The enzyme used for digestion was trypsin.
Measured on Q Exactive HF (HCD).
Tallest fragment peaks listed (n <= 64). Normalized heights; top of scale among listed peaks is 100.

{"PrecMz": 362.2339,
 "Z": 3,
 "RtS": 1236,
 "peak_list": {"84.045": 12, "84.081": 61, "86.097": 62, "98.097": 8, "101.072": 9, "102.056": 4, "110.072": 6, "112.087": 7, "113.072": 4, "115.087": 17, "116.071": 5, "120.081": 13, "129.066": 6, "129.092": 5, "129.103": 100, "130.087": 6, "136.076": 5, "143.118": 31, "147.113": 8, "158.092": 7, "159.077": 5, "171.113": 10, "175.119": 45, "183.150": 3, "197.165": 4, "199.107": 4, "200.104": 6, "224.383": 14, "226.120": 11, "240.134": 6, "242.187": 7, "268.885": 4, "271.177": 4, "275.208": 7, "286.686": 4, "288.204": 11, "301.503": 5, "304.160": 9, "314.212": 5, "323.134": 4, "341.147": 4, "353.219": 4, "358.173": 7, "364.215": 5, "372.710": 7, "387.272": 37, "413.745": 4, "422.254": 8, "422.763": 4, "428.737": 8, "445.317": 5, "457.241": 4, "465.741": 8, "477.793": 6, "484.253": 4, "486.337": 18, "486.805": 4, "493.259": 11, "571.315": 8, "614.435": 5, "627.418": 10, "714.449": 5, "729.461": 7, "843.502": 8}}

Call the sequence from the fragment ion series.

The uncharged mass of the precursor at m/z 362.2339 (3+) is 1083.680 Da.

y ions in order from the C-terminus, measured from water plus a proton (19.018):
y1 175.119: +156.101 = R
y2 288.204: +113.085 = L/I
y3 387.272: +99.068 = V
y4 486.337: +99.065 = V
y5 614.435: +128.098 = K
y6 729.461: +115.026 = D
y7 843.502: +114.041 = N
From the final y ion to the full peptide (MH+): 241.19 = a gap that may be K + L/I (this step gives no order)

What the steps support is [241.19 Da]NDKVVLR; they leave the rest open. L = Leu or Ile.

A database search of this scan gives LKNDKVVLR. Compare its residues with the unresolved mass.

241.19 Da is LK, whose residues add up to 241.179.
Whole peptide: calculated 1083.676 Da, measured 1083.680.

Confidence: very strong
Fragment matches: 84.081 is imm. K-NH3, 86.097 is imm. L/I, 112.087 is imm. R-NH3, 158.092 is y1-NH3, 175.119 is y1, 242.187 is b2, 271.177 is y2-NH3, 288.204 is y2, 358.173 is internal KND, 387.272 is y3, 413.745 is y7-NH3^2+, 422.254 is y7^2+, 457.241 is internal NDKV, 477.793 is y8-NH3^2+, 486.337 is y4, 614.435 is y5, 729.461 is y6, 843.502 is y7